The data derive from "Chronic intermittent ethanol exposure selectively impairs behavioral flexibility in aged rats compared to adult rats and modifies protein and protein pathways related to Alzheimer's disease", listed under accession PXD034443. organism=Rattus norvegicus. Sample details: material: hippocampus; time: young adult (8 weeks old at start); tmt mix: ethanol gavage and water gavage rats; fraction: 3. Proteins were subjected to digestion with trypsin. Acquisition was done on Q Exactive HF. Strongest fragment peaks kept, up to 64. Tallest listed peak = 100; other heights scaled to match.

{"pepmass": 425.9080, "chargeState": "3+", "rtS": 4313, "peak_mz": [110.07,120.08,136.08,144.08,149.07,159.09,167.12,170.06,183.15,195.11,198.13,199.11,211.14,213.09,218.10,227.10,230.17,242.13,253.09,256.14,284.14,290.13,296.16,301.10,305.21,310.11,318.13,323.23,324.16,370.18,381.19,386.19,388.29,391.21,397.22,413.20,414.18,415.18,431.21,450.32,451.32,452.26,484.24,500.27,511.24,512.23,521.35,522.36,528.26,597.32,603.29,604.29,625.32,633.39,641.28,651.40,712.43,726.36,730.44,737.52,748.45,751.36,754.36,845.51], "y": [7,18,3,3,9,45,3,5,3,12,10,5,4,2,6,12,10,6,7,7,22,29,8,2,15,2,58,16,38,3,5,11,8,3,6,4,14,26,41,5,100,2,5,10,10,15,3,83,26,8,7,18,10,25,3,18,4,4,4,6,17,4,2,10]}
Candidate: WMIPPEAK(+304.21) (0.99)
PTMs: a TMTpro tag on K8 | Calculated mass: 1274.7018 Da | Share of listed intensity explained: 66% | Neutral mass: 1274.702 Da | Residues the ladder does not order: W1-M2
Marked peaks: y1 = 451.32, y2 = 522.36, y3 = 651.40, y4 = 748.45, y5 = 845.51, b2 = 318.13, b3 = 431.21, b4 = 528.26, b5 = 625.32, b6 = 754.36, y3-H2O = 633.39, y4-H2O = 730.44, b3-H2O = 413.20, a2 = 290.13, a4 = 500.27, a5 = 597.32, a6 = 726.36, internal PP-CO = 167.12, internal IP-CO = 183.15, internal PP = 195.11, internal PE-CO = 199.11, internal IP = 211.14, internal PE = 227.10, internal PPE = 324.16, imm(W) = 159.09, cleaved tag = 305.21